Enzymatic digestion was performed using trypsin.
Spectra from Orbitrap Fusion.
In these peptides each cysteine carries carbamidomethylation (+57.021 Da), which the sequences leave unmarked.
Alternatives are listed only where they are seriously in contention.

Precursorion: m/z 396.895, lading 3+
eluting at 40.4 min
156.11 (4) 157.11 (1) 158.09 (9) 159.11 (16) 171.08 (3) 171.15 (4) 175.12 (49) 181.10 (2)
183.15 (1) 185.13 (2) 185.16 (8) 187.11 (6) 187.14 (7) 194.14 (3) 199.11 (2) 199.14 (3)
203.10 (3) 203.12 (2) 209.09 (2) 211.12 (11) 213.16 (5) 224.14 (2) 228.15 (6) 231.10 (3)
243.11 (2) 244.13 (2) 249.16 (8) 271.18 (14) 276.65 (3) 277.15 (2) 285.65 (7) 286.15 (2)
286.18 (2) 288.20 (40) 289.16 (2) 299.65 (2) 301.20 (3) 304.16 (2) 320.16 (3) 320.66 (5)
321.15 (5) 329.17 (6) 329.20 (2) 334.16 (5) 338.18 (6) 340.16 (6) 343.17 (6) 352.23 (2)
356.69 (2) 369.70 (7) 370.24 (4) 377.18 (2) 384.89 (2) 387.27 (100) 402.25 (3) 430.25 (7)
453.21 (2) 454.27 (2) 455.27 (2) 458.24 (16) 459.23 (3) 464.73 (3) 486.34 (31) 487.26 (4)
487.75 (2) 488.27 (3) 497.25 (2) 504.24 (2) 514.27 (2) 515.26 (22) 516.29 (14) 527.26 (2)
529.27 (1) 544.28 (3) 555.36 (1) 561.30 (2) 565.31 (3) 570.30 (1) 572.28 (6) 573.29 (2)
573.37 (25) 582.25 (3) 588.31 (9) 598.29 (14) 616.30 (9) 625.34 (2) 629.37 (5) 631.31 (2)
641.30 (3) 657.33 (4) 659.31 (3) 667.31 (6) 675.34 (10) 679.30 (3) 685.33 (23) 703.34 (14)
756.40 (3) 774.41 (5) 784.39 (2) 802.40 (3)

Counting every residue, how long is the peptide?
Length: 11 residues.

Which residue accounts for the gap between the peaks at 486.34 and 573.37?
The gap amounts to 87.03; the matching residue is serine (S) at residue mass 87.03.

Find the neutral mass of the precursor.
1187.663 Da, which is the difference m/z − 1.00728 multiplied by 3.

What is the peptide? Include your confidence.
ARTEGTSVVLR, probability 99%

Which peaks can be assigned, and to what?
  157.11 y1-H2O
  158.09 y1-NH3
  159.11 internal SV-CO
  171.15 internal VV-CO
  175.12 y1
  185.16 internal VL-CO
  187.11 internal SV
  194.14 y3^2
  199.14 internal VV
  203.10 internal TE-CO
  211.12 b2-NH3
  213.16 internal VL
  228.15 b2
  231.10 internal TE
  271.18 y2-NH3
  288.20 y2
  299.65 b6-H2O^2
  301.20 a3
  343.17 b7-H2O^2
  370.24 y3-NH3
  387.27 y3
  458.24 b4
  486.34 y4
  487.26 a5
  497.25 b5-H2O
  515.26 b5
  555.36 y5-H2O
  573.37 y5
  588.31 a6
  598.29 b6-H2O
  616.30 b6
  675.34 a7
  685.33 b7-H2O
  703.34 b7
  774.41 a8
  784.39 b8-H2O
  802.40 b8

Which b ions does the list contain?
b2, b4, b5, b6, b7 and b8.

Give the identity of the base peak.
The ion observed at m/z 387.27 is y3. It represents the last 3 residues (VLR), charge 1+.

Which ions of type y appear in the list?
y1, y2, y3, y4 and y5.